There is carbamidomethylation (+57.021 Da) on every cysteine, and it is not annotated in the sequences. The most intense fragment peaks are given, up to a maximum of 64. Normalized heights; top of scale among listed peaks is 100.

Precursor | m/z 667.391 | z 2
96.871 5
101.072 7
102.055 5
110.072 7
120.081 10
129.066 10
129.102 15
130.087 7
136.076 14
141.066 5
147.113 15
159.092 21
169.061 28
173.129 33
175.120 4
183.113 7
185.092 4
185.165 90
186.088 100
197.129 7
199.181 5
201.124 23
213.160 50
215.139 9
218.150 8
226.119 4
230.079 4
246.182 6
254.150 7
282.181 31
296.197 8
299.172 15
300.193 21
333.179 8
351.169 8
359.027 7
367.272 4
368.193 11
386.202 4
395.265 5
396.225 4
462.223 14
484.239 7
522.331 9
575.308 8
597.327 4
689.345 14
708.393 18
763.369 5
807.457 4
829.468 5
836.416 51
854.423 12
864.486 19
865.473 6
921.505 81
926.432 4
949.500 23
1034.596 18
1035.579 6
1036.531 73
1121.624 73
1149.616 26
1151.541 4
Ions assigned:
147.113,y1 +K
246.182,y2 +V
522.331,y4 +YI
708.393,y6 +GE
807.457,y7 +V
864.486,y8 +G
921.505,y9 +G
1034.596,y10 +I
1121.624,y11 +S
213.160,b2 +VI
300.193,b3 +S
129.102,y1-H2O
130.087,y1-NH3
282.181,b3-H2O
395.265,b4-H2O
185.165,a2
173.129,int IS-CO
183.113,int IS-H2O
201.124,int IS
102.055,imm E
136.076,imm Y
Matches: {"VISIGGVGEYIVK": "99%"}
Mods: none; Backbone bonds with an ion: 9 of 12; Source protein: 56 kDa U1 small nuclear ribonucleoprotein component (SNU56, Q03782); Residues: 469-481; Observed mass: 1332.767 Da
Apparently also in the isolation window: GQISIFNIEDAK [z=2] - b2 186.088, y2 218.150, b3 299.172, y3 333.179, b4 386.202, y4 462.223, y5 575.308, y6 689.345, y7 836.416, y8 949.500, y9 1036.531, y10 1149.616

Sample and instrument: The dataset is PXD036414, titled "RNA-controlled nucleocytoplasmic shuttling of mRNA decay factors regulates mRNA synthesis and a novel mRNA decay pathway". Organism: Saccharomyces cerevisiae. Enzyme used for proteolysis: trypsin. The measurements used Q Exactive as the mass spectrometer and HCD for fragmentation.